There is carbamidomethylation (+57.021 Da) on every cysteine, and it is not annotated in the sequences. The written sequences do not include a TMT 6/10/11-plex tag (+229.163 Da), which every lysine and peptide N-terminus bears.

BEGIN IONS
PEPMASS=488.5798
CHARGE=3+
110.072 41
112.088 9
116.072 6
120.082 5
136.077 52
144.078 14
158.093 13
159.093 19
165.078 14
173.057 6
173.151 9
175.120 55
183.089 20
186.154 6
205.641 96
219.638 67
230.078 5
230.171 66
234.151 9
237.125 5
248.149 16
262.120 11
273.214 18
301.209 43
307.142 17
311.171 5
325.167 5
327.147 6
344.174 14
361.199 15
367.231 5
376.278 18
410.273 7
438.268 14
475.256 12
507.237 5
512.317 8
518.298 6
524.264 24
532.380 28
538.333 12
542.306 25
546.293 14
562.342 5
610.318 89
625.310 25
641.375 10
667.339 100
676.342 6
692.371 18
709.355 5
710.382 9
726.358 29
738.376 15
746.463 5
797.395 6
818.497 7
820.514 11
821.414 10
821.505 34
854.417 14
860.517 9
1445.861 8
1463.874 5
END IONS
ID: AHGDGATTYWR
Estimated confidence: 0.99
Modifications: only the fixed ones; Chemical formula: C62[13C]4H95N18[15N]O19; Precursor mass error: +1.3 ppm; Protein: Cystathionine beta-lyase (metC, Q0KBN9); Location: 54-64; Organism: Cupriavidus necator; Measured neutral mass: 1462.718 Da; Residues whose order the peaks leave open: none
Fragment matches:
  667.339 b5
  610.318 b4
  219.638 b2^2
  230.171 tag ion
  175.120 y1
  136.077 Imm-Y
  301.209 b1
  110.072 Imm-H
  726.358 y5
  625.310 y4
  524.264 y3
  159.093 Imm-W
  273.214 a1
  248.149 b3^2
  738.376 b6
  361.199 y2
  438.268 b2
  344.174 y2-NH3
  854.417 y7
  158.093 y1-NH3
  821.414 b7-H2O
  710.382 a6
  112.088 Imm-R-NH3
  410.273 a2
  797.395 y6
  173.057 internal GD
  507.237 y3-NH3
  230.078 internal GDG
  325.167 b5-H2O^2

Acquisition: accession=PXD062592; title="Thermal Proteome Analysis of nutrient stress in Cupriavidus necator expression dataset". Species: Cupriavidus necator H16. Sample conditions: strain: H16; material: cells. Protease: trypsin. Instrument for these spectra: Q Exactive. Fragments with a clear isotope pattern were recalculated as singly charged ions.